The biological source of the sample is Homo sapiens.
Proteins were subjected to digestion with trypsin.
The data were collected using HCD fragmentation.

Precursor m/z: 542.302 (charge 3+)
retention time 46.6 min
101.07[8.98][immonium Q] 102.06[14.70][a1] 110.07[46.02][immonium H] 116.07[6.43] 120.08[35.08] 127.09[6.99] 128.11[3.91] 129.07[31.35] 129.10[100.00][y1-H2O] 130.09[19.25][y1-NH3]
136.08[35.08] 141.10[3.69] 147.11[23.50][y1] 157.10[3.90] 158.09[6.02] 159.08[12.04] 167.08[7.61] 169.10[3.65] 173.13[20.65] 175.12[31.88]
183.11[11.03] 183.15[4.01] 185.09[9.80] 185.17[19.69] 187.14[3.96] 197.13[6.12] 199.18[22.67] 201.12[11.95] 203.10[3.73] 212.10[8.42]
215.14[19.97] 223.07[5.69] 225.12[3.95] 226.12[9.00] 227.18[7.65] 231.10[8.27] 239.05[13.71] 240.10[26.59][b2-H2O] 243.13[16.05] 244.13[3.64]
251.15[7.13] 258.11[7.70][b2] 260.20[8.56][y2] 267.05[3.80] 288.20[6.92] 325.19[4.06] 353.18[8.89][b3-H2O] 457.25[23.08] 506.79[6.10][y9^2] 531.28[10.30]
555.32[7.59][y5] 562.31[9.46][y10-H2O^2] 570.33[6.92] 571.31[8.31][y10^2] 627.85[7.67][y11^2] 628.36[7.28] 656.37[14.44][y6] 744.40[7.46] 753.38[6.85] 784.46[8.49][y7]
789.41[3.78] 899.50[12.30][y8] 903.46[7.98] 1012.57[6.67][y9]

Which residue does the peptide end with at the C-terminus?
Lysine, symbol K.

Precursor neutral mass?
Multiplying (m/z − 1.00728) by 3 gives a neutral mass of 1623.884 Da.

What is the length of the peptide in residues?
Its length is 14 residues.

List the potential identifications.
EQIIELDKTGTHLK
Conf.: 0.99
Could also be: n/a

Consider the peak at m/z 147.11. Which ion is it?
The ion at m/z 147.11 is y1, corresponding to the last residue (K), charge 1+.

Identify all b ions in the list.
b2.

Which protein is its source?
Dystonin (DST, Q03001), residues 6650 to 6663.